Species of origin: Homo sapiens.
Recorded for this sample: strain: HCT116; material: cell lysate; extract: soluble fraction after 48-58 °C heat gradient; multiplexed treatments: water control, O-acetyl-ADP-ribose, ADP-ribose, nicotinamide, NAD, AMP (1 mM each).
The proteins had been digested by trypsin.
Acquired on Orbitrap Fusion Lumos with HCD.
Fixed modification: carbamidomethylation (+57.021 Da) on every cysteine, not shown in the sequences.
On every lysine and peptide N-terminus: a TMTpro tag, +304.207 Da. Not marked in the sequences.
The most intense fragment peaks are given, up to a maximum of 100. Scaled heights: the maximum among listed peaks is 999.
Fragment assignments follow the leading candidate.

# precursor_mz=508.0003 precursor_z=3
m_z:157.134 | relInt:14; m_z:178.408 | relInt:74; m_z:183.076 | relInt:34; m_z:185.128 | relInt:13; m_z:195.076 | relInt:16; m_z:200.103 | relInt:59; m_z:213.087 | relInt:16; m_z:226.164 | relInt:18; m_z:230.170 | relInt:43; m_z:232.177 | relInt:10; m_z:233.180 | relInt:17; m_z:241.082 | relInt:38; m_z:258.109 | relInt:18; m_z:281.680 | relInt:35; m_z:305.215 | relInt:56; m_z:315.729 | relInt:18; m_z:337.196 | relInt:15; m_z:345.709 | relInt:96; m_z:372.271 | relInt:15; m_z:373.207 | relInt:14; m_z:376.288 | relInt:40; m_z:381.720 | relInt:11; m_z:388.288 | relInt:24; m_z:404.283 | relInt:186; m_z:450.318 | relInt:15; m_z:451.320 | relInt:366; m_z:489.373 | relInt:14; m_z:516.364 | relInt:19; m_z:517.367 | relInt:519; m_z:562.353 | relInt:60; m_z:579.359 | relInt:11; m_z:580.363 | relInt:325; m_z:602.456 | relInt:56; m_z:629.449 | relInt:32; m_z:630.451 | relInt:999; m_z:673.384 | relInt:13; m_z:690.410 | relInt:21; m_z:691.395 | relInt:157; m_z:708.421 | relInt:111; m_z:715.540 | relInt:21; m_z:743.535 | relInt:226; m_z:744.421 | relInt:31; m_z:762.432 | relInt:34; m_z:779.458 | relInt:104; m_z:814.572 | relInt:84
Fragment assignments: 157.134 int. IA-CO, 185.128 int. IA, 200.103 int. AQ, 226.164 y1++, 258.109 int. QE, 281.680 y2-H2O++, 305.215 intact tag, 345.709 y3-H2O++, 376.288 a1+, 381.720 y4-NH3++, 404.283 b1+, 451.320 y1+, 489.373 a2+, 517.367 b2+, 562.353 y2-H2O+, 580.363 y2+, 602.456 a3+, 630.451 b3+, 690.410 y3-H2O+, 691.395 y3-NH3+, 708.421 y3+, 715.540 a4+, 743.535 b4+, 762.432 y4-NH3+, 779.458 y4+, 814.572 b5+
Best candidate: VLLIAQEK (confidence 99%)
Modifications: only the fixed ones
Molecular formula: C58[13C]14H126N12[15N]4O18
Calculated mass: 1520.9787 Da
Precursor mass error: +0.2 ppm
Backbone bonds with an ion: 7 of 7